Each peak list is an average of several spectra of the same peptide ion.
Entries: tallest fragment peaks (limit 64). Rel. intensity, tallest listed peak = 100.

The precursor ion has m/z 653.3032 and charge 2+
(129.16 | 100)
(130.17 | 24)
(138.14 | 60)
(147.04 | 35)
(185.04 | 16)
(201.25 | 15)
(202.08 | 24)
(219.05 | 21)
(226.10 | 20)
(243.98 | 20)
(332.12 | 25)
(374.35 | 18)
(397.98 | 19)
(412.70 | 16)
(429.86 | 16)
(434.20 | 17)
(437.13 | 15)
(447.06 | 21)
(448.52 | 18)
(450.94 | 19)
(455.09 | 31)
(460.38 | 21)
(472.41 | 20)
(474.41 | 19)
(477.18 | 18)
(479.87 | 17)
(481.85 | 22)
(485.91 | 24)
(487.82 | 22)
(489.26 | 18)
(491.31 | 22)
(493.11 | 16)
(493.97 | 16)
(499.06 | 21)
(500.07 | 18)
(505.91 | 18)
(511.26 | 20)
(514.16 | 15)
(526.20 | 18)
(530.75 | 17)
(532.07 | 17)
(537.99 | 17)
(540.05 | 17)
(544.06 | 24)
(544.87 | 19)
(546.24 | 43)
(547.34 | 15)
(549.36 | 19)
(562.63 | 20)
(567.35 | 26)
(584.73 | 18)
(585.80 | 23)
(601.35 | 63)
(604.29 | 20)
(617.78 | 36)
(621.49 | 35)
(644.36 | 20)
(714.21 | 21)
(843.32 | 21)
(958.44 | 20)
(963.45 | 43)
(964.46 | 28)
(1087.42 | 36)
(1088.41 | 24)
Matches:
1. AM[Oxidation]EDEIGPDGKK (prob. 0.99)
Modified residues: oxidation on M2
Chemical formula: C53H88N14O22S
Calculated mass: 1304.5918 Da
Matched intensity: 33%
Residues the ladder does not order: G7-P8, G10-K11
Annotated peaks: y1-18 at 129.16 | y1 at 147.04 | b2 at 219.05 | y3 at 332.12 | y4 at 447.06 | y9^2+ at 479.87 | y5-18 at 526.20 | y5 or y10^2+ at 544.06 | y6 at 601.35 | y11^2+ at 617.78 | prec-18^2+ at 644.36 | y7 at 714.21 | y8 at 843.32 | y9 at 958.44 | y10 at 1087.42 | y10 M+1 at 1088.41

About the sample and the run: Organism: Zea mays. Peptide fragmentation: HCD. Fragment tolerance: 0.5 m/z.